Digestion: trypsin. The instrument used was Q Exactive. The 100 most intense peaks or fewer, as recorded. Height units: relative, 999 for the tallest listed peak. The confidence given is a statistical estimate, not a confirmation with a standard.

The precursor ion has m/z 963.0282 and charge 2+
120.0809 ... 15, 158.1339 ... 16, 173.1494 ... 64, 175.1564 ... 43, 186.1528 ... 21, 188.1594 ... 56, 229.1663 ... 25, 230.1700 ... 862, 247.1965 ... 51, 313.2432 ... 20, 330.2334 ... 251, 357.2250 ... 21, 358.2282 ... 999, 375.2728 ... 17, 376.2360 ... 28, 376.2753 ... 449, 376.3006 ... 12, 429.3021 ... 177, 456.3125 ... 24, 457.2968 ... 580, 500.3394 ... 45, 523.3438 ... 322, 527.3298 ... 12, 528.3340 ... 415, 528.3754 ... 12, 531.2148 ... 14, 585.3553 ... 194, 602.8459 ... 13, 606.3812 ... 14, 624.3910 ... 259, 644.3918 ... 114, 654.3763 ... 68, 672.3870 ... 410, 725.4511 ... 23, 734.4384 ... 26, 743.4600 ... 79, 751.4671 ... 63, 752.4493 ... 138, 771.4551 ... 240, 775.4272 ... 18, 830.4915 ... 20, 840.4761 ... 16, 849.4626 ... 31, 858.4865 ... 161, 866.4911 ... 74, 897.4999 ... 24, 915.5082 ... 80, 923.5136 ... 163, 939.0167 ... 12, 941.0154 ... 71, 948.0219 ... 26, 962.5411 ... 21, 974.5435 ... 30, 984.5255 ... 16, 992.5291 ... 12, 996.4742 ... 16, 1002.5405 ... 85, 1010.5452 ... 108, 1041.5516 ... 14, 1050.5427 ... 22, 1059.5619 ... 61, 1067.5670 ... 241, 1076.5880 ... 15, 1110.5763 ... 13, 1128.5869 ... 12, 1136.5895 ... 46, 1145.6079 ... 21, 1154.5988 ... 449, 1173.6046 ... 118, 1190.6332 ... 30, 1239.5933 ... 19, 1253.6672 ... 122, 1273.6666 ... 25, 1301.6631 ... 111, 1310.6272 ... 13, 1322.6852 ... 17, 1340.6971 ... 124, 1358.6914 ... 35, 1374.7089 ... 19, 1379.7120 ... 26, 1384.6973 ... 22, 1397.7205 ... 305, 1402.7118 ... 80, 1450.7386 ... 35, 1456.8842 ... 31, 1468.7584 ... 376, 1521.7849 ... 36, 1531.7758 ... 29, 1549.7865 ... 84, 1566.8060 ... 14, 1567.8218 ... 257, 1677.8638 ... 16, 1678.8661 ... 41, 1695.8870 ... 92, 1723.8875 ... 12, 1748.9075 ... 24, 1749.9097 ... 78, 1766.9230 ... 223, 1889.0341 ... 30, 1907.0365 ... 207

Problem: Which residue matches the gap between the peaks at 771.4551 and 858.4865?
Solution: The distance between the peaks is 87.0314, which fits the residue mass of serine (S), 87.0320.

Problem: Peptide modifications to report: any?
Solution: Yes, it is modified: a TMT 6/10/11-plex tag on the N-terminus and a TMT 6/10/11-plex tag on K15.

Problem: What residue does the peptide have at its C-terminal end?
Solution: Lysine, symbol K.

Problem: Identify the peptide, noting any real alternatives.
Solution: {"[TMT6plex]-QVAGSVSGSGNQTFK[TMT6plex]": "99%"}

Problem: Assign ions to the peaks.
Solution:
m/z 358.2282: b(1)
m/z 230.1700: tag ion
m/z 457.2968: b(2)
m/z 1154.5988: y(9)
m/z 376.2753: y(1)
m/z 528.3340: b(3)
m/z 672.3870: b(5)
m/z 1468.7584: y(13)
m/z 523.3438: y(2)
m/z 1397.7205: y(12)
m/z 624.3910: y(3)
m/z 1567.8218: y(14)
m/z 330.2334: a(1)
m/z 1067.5670: y(8)
m/z 771.4551: b(6)
m/z 585.3553: b(4)
m/z 429.3021: a(2)
m/z 923.5136: y(6)
m/z 858.4865: b(7)
m/z 752.4493: y(4)
m/z 1340.6971: y(11)
m/z 1253.6672: y(10)
m/z 1173.6046: b(11)
m/z 644.3918: a(5)
m/z 1301.6631: b(12)
m/z 1010.5452: y(7)
m/z 1002.5405: b(9)
m/z 1549.7865: b(14)
m/z 915.5082: b(8)
m/z 1402.7118: b(13)
m/z 743.4600: a(6)
m/z 866.4911: y(5)
m/z 654.3763: b(5)-H2O
m/z 1059.5619: b(10)
m/z 1136.5895: y(9)-H2O
m/z 500.3394: a(3)
m/z 1521.7849: a(14)
m/z 1450.7386: y(13)-H2O
m/z 849.4626: y(5)-NH3
m/z 974.5435: a(9)
m/z 1531.7758: b(14)-H2O
m/z 734.4384: y(4)-H2O
m/z 1379.7120: y(12)-H2O
m/z 1273.6666: a(12)
m/z 897.4999: b(8)-H2O
m/z 1384.6973: b(13)-H2O
m/z 1050.5427: y(8)-NH3
m/z 1145.6079: a(11)
m/z 830.4915: a(7)
m/z 1374.7089: a(13)
m/z 1322.6852: y(11)-H2O
m/z 840.4761: b(7)-H2O
m/z 984.5255: b(9)-H2O
m/z 120.0809: Imm-F
m/z 606.3812: y(3)-H2O
m/z 1041.5516: b(10)-H2O
m/z 992.5291: y(7)-H2O

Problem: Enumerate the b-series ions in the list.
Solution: b1, b2, b3, b4, b5, b6, b7, b8, b9, b10, b11, b12, b13 and b14.

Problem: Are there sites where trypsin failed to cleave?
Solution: Count: 0.